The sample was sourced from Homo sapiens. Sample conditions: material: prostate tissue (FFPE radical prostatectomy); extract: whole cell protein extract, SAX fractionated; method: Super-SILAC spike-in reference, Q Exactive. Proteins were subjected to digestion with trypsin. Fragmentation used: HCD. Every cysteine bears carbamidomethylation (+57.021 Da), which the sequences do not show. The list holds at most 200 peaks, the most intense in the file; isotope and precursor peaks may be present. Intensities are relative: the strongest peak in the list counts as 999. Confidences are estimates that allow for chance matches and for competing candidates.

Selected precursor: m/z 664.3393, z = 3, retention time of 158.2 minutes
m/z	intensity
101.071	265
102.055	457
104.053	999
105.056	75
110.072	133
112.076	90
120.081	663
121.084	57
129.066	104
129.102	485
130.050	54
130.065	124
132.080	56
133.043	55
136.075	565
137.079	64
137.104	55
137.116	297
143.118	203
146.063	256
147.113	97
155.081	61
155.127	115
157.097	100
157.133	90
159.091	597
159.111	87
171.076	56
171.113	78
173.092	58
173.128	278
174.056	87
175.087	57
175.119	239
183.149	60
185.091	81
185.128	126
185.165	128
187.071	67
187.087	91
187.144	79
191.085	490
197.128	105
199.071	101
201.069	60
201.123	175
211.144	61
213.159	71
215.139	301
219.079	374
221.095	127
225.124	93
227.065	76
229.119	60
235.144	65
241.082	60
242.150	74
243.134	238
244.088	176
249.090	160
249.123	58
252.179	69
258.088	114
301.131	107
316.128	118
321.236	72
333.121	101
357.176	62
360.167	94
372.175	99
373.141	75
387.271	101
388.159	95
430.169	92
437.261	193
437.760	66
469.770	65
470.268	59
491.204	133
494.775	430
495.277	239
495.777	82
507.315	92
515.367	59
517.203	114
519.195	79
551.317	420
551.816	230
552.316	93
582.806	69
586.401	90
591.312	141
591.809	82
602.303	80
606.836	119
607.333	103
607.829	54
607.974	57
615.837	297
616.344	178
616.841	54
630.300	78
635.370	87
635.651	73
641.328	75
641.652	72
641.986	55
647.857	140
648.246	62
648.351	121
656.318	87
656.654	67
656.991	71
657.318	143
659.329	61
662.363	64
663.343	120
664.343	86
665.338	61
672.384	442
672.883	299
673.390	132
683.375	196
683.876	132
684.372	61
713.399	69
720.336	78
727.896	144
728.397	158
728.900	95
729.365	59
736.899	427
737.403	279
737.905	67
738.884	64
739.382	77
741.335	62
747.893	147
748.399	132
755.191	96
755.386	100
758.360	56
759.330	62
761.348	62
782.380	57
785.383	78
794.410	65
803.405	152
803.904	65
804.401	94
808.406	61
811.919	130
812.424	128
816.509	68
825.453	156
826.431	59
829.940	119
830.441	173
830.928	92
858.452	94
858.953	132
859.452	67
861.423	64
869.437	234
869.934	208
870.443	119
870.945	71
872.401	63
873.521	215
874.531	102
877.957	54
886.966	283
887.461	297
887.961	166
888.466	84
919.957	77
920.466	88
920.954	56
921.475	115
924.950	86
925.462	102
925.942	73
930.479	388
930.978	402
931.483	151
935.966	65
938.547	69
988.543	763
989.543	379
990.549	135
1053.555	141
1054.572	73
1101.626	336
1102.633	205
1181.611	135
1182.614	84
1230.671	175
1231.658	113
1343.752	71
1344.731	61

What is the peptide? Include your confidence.
MSGGWELELN(+0.98)GTEAKLVR (high, 99%)

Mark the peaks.
102.06,imm(E)
104.05,imm(M)
105.06,imm(M) isotope
159.09,imm(W)
175.12,y1
185.17,internal LV-CO
191.09,a2
201.07,b2-H2O
201.12,internal LN(+0.98)-CO
213.16,internal LV
215.14,internal EL-CO
219.08,b2
225.12,internal EL-H2O
229.12,internal LN(+0.98)
243.13,internal EL
258.09,b3-H2O
301.13,internal GGW
316.13,internal WE
333.12,b4
372.18,internal ELE
387.27,y3
388.16,internal SGGW
430.17,internal GGWE
437.26,y8++
437.76,y8++ isotope
494.78,y9++
495.28,y9++ isotope
495.78,y9++ 2nd isotope
515.37,y4
551.32,y10++
551.82,y10++ isotope
552.32,y10++ 2nd isotope
586.40,y5
606.84,y11-H2O++
607.33,y11-H2O++ isotope
607.83,y11-H2O++ 2nd isotope
615.84,y11++
616.34,y11++ isotope
616.84,y11++ 2nd isotope
648.25,b6
672.38,y12++
672.88,y12++ isotope
673.39,y12++ 2nd isotope
727.90,y13-H2O++
728.40,y13-H2O++ isotope
728.90,y13-H2O++ 2nd isotope
736.90,y13++
737.40,y13++ isotope
737.91,y13++ 2nd isotope
829.94,y14++
830.44,y14++ isotope
858.45,y15++
858.95,y15++ isotope
859.45,y15++ 2nd isotope
873.52,y8
874.53,y8 isotope
877.96,y16-H2O++
886.97,y16++
887.46,y16++ isotope
887.96,y16++ 2nd isotope
888.47,y16++ 3rd isotope
921.48,y17-H2O++
930.48,y17++
930.98,y17++ isotope
931.48,y17++ 2nd isotope
988.54,y9
989.54,y9 isotope
990.55,y9 2nd isotope
1101.63,y10
1102.63,y10 isotope
1230.67,y11
1343.75,y12

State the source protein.
Complement component 1 Q subcomponent-binding protein, mitochondrial (C1QBP, Q07021), residues 105 to 122.

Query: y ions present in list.
y1, y3, y4, y5, y8, y9, y10, y11, y12, y13, y14, y15, y16 and y17.